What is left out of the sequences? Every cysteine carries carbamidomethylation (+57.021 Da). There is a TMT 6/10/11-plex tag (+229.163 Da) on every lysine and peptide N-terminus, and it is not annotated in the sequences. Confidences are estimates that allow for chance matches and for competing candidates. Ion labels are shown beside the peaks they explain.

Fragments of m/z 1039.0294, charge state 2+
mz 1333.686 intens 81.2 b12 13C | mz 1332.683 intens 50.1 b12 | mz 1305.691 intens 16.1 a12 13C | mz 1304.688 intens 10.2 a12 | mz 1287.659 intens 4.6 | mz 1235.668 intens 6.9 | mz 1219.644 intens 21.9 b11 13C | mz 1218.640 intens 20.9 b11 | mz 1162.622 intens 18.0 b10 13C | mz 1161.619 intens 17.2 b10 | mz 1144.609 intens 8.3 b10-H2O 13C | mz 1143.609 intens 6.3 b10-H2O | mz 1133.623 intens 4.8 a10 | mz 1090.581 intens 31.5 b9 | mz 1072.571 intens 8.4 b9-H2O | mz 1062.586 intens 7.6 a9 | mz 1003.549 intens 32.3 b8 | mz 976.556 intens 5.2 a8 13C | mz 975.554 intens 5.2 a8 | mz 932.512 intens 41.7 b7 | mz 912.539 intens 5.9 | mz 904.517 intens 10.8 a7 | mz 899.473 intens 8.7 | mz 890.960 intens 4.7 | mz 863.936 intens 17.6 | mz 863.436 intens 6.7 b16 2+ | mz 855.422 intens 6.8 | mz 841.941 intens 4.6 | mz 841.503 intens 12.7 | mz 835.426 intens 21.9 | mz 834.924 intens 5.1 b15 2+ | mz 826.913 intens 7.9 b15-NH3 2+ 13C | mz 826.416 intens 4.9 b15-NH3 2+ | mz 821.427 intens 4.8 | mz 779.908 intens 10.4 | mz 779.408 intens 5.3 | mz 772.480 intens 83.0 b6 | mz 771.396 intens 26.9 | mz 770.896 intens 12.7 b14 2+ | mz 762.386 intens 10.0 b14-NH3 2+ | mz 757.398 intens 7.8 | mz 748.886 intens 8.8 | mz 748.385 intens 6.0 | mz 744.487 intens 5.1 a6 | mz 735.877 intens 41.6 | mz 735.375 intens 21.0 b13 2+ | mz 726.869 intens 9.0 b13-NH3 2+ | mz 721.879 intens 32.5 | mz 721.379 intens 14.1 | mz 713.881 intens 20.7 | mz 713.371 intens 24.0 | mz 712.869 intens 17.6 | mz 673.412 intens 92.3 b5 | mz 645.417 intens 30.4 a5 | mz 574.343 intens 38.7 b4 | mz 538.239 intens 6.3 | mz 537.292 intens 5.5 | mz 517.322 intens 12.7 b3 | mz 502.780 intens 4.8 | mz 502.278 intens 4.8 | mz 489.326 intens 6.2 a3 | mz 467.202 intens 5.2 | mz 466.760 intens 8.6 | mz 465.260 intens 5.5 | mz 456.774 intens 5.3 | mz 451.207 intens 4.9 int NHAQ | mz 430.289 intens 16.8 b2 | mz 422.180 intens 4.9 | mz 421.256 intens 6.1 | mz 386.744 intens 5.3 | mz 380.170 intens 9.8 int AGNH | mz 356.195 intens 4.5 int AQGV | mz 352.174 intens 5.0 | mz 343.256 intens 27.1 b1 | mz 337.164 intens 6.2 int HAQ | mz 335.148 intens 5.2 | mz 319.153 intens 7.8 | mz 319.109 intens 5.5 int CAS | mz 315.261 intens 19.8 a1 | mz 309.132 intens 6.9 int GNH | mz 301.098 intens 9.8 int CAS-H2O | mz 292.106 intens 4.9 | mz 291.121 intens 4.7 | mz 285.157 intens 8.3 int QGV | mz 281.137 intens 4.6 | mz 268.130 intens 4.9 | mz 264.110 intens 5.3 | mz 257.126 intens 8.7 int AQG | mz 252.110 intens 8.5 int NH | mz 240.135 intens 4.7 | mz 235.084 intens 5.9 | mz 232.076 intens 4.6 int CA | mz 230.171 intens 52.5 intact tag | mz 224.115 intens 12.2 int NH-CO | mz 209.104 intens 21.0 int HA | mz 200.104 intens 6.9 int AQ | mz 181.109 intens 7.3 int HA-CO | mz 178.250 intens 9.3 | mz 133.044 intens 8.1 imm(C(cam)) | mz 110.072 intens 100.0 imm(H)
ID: LSSGVVCASAGNHAQGVAY [0.99]
PTMs: only the fixed ones
Formula: C85[13C]4H142N25[15N]O29S
Precursor mass error: +8.7 ppm
Backbone bonds with an ion: 16 of 18
Protein: L-threonine dehydratase (ilvA, B8FYH6)
Residues: 69-87
Taxon: Desulfitobacterium hafniense
Neutral mass: 2076.044 Da
Specificity: one end was not made by the enzyme

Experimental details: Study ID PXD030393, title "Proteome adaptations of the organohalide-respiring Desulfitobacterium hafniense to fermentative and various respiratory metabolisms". Derived from Desulfitobacterium hafniense DCB-2. The sample: strain: DCB-2; material: cells; extract: OFF-Gel peptide fraction; fraction: 09. The sample was digested using trypsin. The peptide ions were fragmented by HCD; the mass spectrometer was Orbitrap Fusion Lumos.